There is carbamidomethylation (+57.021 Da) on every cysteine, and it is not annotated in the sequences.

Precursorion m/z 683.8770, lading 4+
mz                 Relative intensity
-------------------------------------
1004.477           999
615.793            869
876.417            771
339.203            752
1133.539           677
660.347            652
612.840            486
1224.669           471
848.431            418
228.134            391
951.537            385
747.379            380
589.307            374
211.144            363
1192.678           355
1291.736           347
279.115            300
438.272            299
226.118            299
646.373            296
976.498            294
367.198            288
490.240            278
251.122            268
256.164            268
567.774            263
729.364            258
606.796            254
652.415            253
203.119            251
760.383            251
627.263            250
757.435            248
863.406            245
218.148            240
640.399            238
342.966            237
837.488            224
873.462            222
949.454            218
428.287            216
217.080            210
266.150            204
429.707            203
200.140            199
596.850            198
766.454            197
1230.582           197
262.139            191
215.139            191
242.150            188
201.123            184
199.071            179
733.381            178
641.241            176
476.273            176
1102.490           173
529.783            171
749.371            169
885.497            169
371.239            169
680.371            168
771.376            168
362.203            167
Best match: FRDAVASEQPLQVVGAINANHALLAK 99%
Calculated monoisotopic mass: 2731.4769 Da
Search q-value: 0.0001
Neutral mass: 2731.479 Da
What each peak is:
ion	m/z
b9	1004.477
b8	876.417
internal QPL	339.203
b6	660.347
internal VGA	228.134
y9	951.537
b7	747.379
b5	589.307
y12	1192.678
y13	1291.736
internal PLQV	438.272
y13(2+)	646.373
b4	490.240
internal VVG	256.164
b7-18	729.364
y6	652.415
y2	218.148
y8	837.488
b8-18(2+)	429.707
y2-18	200.140
y12(2+)	596.850
y7	766.454
internal AVA	242.150
y2-17	201.123
y9(2+)	476.273

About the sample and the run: The peptides come from proteins digested with trypsin. The instrument in this experiment was Q Exactive; ions were fragmented by HCD.